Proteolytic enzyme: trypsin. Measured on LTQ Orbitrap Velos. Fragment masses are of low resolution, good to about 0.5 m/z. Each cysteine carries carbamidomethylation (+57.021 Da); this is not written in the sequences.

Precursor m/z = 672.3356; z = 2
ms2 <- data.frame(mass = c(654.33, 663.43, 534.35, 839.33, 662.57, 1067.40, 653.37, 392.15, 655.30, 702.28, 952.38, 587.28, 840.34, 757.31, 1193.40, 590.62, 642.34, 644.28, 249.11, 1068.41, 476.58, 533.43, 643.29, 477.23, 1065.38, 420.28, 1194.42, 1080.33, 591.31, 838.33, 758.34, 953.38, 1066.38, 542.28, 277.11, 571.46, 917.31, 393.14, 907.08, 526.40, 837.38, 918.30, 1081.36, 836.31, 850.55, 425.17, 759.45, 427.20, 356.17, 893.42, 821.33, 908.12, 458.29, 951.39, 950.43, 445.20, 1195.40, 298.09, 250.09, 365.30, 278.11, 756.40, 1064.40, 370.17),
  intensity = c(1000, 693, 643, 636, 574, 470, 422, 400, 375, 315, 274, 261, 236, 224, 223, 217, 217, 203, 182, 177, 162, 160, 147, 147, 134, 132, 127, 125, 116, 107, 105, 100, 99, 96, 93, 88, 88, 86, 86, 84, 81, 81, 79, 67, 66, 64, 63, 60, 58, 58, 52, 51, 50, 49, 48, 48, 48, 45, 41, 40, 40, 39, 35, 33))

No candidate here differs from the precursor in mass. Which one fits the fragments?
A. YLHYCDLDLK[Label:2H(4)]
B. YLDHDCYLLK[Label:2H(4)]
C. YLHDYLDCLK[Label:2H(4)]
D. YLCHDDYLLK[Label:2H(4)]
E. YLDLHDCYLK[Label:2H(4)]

Chosen: E (YLDLHDCYLK[Label:2H(4)]). b and y ions matched in the spectrum: 6 for A, 10 for B, 6 for C, 8 for D and 17 for E.

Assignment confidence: secure, 99%
Peak assignments:
a2 249.11
b2 277.11
b3 392.15
b3 13C 393.14
y6²⁺ 420.28
y3 427.20
a4 477.23
y8²⁺ 534.35
y4 587.28
b5 642.34
p-H2O²⁺ 663.43
y5 702.28
b6 757.31
b6 13C 758.34
y6-H2O 821.33
y6 839.33
y6 13C 840.34
b7 917.31
y7 952.38
y7 13C 953.38
y8 1067.40
y8 13C 1068.41
b8 1080.33
b8 13C 1081.36
b9 1193.40
b9 13C 1194.42